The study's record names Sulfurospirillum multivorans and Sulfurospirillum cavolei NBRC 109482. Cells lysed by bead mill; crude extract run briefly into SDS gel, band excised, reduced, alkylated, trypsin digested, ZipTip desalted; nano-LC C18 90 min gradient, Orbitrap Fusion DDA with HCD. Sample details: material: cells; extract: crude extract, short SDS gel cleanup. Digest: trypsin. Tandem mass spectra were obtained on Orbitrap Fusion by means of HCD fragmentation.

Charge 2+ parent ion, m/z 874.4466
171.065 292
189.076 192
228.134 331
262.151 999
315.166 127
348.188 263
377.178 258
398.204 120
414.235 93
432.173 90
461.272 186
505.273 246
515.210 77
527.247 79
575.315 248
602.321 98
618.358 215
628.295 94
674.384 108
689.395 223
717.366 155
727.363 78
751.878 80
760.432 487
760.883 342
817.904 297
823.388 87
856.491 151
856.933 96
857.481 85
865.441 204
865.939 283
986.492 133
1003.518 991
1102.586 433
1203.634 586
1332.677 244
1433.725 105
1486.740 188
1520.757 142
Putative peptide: INSTETVQDAALKDSR, probability 99%
Formula: C71H122N22O29
Mass error: +2.2 ppm
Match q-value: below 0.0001
Source protein: LPP20 lipoprotein (SMUL_0398, A0AA86DYI5)
Protein positions: 87-102
Organism: Sulfurospirillum multivorans
Fragment assignments: 228.134 (b2) | 262.151 (y2) | 315.166 (b3) | 377.178 (y3) | 398.204 (b4-H2O) | 432.173 (int. NSTE) | 505.273 (y4) | 527.247 (b5-H2O) | 602.321 (y11^2) | 618.358 (y5) | 628.295 (b6-H2O) | 689.395 (y6) | 717.366 (y13^2) | 727.363 (b7-H2O) | 751.878 (y14-H2O^2) | 760.432 (y7) | 760.883 (y14^2) | 817.904 (y15^2) | 865.441 (precursor-H2O^2) | 865.939 (precursor-NH3^2) | 986.492 (y9-NH3) | 1003.518 (y9) | 1102.586 (y10) | 1203.634 (y11) | 1332.677 (y12) | 1433.725 (y13) | 1486.740 (b14) | 1520.757 (y14)